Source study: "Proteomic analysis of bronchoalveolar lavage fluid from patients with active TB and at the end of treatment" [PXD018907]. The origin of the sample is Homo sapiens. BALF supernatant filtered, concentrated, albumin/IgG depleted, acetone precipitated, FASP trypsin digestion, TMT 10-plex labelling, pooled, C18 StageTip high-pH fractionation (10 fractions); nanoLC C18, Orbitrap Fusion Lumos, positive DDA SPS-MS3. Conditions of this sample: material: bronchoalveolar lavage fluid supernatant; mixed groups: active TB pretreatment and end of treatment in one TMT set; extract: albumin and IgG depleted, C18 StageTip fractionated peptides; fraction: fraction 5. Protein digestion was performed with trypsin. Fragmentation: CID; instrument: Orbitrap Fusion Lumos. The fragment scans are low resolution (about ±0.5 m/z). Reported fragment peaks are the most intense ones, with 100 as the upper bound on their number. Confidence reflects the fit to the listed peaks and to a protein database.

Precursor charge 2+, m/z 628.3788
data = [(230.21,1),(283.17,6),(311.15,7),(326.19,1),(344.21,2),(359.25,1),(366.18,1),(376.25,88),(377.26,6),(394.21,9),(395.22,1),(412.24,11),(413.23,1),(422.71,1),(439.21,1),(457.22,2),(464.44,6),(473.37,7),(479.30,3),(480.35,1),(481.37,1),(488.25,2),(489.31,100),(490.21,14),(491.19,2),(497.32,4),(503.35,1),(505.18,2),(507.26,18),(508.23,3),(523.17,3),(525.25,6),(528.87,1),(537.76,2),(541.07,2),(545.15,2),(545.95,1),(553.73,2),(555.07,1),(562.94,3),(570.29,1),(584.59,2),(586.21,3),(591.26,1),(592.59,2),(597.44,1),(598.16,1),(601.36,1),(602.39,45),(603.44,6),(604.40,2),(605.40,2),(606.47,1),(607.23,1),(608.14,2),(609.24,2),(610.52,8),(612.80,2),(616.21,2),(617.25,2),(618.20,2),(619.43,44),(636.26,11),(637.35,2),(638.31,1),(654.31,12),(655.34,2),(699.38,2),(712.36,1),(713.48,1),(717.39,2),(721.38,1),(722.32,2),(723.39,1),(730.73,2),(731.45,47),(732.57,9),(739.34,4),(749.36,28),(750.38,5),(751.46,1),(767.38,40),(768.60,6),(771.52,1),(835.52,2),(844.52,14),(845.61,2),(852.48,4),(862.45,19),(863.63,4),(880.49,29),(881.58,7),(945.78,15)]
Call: FYTIEILK[+229.1629], probability 0.99
PTMs: a TMT 6/10/11-plex tag on K8 | Chemical formula: C59[13C]4H99N10[15N]O15 | Backbone bonds with an ion: 6 of 7 | From protein: Prolactin-inducible protein (PIP, P12273) | Protein positions: 137-144 | Taxon: Homo sapiens | Measured neutral mass: 1254.743 Da
Ion assignments: 376.25 (y1); 489.31 (y2); 602.39 (y3); 731.45 (y4); 844.52 (y5); 945.78 (y6); 473.37 (y6++); 311.15 (b2); 412.24 (b3); 525.25 (b4); 654.31 (b5); 767.38 (b6); 880.49 (b7); 394.21 (b3-H2O); 507.26 (b4-H2O); 636.26 (b5-H2O); 749.36 (b6-H2O); 862.45 (b7-H2O); 283.17 (a2); 497.32 (a4); 739.34 (a6); 852.48 (a7); 619.43 (prec-H2O++); 377.26 (y1 13C); 395.22 (b3-H2O 13C); 413.23 (b3 13C); 490.21 (y2 13C); 508.23 (b4-H2O 13C); 603.44 (y3 13C); 637.35 (b5-H2O 13C); 655.34 (b5 13C); 732.57 (y4 13C); 750.38 (b6-H2O 13C); 845.61 (y5 13C); 863.63 (b7-H2O 13C); 881.58 (b7 13C)